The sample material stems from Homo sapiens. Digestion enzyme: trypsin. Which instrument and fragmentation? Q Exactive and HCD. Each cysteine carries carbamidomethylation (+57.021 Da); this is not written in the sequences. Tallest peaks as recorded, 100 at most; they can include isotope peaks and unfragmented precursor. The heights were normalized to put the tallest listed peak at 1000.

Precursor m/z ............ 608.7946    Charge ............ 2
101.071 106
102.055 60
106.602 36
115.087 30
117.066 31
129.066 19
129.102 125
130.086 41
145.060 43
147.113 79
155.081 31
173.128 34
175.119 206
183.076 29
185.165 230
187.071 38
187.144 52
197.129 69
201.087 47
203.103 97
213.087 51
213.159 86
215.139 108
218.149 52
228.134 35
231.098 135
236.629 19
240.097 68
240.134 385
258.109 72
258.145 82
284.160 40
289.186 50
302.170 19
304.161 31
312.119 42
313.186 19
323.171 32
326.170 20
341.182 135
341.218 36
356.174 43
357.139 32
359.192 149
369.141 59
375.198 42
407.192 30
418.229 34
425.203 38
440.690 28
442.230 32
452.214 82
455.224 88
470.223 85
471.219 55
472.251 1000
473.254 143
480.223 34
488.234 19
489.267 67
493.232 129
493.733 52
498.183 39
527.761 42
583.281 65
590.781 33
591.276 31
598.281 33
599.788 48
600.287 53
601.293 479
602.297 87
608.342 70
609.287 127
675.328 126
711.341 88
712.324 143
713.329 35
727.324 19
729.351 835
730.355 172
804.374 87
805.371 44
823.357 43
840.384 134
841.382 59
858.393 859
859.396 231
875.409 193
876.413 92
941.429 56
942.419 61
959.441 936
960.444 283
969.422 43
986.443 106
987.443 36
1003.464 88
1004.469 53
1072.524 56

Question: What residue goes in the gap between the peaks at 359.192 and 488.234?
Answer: Taking the difference yields 129.042, in agreement with glutamate (E), residue mass 129.043.

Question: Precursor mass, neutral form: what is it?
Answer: Applying (m/z − 1.00728) × 2 yields 1215.575 Da.

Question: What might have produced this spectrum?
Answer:
1. GSLTEQEPAER (confidence 99%)

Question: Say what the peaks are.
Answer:
mz,ion
472.251,y4
959.441,y8
858.393,y7
729.351,y6
601.293,y5
240.134,b3-18
960.444,y8 iso1
859.396,y7 iso1
175.119,y1
730.355,y6 iso1
359.192,b4
712.324,y6-17
473.254,y4 iso1
341.182,b4-18
231.098,internal TE
840.384,y7-18
215.139,internal LT
101.071,imm(Q)
203.103,internal TE-28
711.341,y6-18
455.224,y4-17
602.297,y5 iso1
470.223,b5-18
258.145,b3
258.109,internal EQ
197.129,internal LT-18
240.097,internal EQ-18
583.281,y5-18
942.419,y8-17
102.055,imm(E)
841.382,y7-18 iso1
941.429,y8-18
1072.524,y9
471.219,y8-18^2
600.287,p-18^2 iso1
187.144,internal LT-28
213.087,internal TE-18
599.788,p-18^2
201.087,internal AE
356.174,y6-18^2
145.060,b2
527.761,y9-18^2
375.198,y3
284.160,internal SLT-18
713.329,y6-17 iso1
480.223,y8^2
598.281,b6-18
304.161,y2
117.066,a2
183.076,internal AE-18
302.170,internal SLT
727.324,b7-18
488.234,b5

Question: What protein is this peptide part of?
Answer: Protein phosphatase 1 regulatory subunit 12B (PPP1R12B, O60237), residues 28 to 38.